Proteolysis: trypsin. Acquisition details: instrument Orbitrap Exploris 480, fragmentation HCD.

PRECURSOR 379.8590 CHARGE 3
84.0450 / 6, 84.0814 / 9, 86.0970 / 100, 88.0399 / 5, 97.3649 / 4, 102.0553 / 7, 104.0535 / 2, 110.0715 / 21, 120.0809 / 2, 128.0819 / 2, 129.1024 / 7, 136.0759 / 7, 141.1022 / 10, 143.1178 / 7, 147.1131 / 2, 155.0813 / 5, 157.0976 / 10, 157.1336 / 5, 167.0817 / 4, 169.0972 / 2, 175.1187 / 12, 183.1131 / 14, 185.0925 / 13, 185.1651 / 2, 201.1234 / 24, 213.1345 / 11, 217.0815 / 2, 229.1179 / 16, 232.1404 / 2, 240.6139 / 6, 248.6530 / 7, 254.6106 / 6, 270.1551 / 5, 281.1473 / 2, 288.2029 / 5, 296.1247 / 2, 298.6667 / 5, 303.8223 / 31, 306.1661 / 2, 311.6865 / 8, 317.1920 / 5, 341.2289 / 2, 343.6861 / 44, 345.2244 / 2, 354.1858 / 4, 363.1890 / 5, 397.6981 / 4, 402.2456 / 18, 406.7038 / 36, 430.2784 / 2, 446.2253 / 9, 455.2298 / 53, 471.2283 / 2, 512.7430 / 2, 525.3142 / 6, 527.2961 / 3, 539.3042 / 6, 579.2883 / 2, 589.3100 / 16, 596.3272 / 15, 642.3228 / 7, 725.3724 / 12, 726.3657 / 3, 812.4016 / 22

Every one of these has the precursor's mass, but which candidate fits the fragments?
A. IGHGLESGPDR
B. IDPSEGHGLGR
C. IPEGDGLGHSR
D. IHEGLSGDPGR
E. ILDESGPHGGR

B, i.e. IDPSEGHGLGR.

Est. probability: 0.99
Interpreted peaks: {"y1": 175.1187, "y2": 232.1404, "y3": 345.2244, "y4": 402.2456, "y5": 539.3042, "y5++": 270.1551, "y6": 596.3272, "y6++": 298.6667, "y7": 725.3724, "y7++": 363.1890, "y8": 812.4016, "y8++": 406.7038, "y9++": 455.2298, "y9+++": 303.8223, "y10++": 512.7430, "b2": 229.1179, "y7-H2O++": 354.1858, "y8-H2O++": 397.6981, "y9-H2O++": 446.2253, "a2": 201.1234, "internal-PS-CO": 157.0976, "internal-PS-H2O": 167.0817, "internal-PS": 185.0925, "internal-SE": 217.0815, "imm. E-H2O": 84.0450, "imm. L/I": 86.0970, "imm. D": 88.0399, "imm. E": 102.0553, "imm. H": 110.0715}